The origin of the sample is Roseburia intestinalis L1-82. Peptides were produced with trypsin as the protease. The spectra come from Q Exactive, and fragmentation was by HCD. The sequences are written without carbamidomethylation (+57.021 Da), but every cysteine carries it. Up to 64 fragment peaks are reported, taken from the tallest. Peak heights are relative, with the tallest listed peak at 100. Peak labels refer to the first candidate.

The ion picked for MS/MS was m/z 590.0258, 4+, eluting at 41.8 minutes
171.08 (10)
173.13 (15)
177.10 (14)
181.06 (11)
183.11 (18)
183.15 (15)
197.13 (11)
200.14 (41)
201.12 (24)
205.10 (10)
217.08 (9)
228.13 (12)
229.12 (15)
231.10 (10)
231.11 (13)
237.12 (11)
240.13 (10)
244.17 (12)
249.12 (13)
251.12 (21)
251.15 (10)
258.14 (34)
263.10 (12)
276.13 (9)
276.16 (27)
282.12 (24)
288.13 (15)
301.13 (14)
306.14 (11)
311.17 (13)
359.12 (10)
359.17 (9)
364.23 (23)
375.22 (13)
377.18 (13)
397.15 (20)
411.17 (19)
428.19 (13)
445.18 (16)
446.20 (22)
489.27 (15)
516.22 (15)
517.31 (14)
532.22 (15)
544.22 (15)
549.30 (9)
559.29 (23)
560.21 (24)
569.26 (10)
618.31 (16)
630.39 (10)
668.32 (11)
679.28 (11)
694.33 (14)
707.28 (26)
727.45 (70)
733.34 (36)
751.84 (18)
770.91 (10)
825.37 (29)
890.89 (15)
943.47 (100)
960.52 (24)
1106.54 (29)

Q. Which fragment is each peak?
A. 276.16 [y2 +EK]; 375.22 [y3 +V]; 489.27 [y4 +N]; 618.31 [y5 +E]; 733.34 [y6 +D]; 943.47 [y8 +PI]; 1106.54 [y9 +Y]; 694.33 [y12++ +GSH]; 751.84 [y13++ +D]; 825.37 [y14++ +F]; 890.89 [y15++ +M]; 276.13 [b3 +AGF]; 377.18 [b4 +T]; 258.14 [y2-H2O]; 359.17 [b4-H2O]; 446.20 [b5-H2O]; 559.29 [b6-H2O]; 282.12 [int(GSH)]; 288.13 [int(GFT-H2O)]; 306.14 [int(GFT)]; 359.12 [int(DEN)]; 397.15 [int(DGSH)]; 445.18 [int(GSHY)]; 569.26 [int(PIDEN)]; 668.32 [int(PIDENV)]

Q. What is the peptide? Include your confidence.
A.
- AGFTSIMFDGSHYPIDENVEK (99%)

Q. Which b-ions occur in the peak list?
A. b3 and b4.

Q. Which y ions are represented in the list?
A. y2, y3, y4, y5, y6, y8, y9, y12, y13, y14 and y15.

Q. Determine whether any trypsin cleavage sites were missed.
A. None.